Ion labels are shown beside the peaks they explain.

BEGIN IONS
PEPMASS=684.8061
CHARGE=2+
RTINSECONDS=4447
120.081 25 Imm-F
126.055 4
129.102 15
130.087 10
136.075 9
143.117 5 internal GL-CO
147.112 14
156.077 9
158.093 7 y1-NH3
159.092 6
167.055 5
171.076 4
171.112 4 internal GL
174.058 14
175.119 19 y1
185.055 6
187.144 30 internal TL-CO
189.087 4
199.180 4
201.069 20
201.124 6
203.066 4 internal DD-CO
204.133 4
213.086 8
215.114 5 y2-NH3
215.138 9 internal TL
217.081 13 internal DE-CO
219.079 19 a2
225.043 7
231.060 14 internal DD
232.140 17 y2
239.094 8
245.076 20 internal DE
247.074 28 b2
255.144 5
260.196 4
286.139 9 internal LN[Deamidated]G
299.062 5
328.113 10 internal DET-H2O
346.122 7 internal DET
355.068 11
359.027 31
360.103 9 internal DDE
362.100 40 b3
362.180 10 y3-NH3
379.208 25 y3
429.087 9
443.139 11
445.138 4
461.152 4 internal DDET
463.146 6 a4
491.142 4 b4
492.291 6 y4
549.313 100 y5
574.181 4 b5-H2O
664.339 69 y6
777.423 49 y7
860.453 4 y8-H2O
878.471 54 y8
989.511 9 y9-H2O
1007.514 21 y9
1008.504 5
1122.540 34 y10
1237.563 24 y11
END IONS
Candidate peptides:
- MDDETLN[Deamidated]GLFGR (0.99)
Mods: deamidation on N7
Calculated mass: 1367.6027 Da
Mass error: -3.7 ppm
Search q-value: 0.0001

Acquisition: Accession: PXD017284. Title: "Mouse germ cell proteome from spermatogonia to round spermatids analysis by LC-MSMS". The sample was obtained from Mus musculus. Sample details: material: male germ cells; time: round spermatids; fraction: fraction 1. Proteolysis: trypsin. MS/MS on Q Exactive HF, fragmentation by HCD.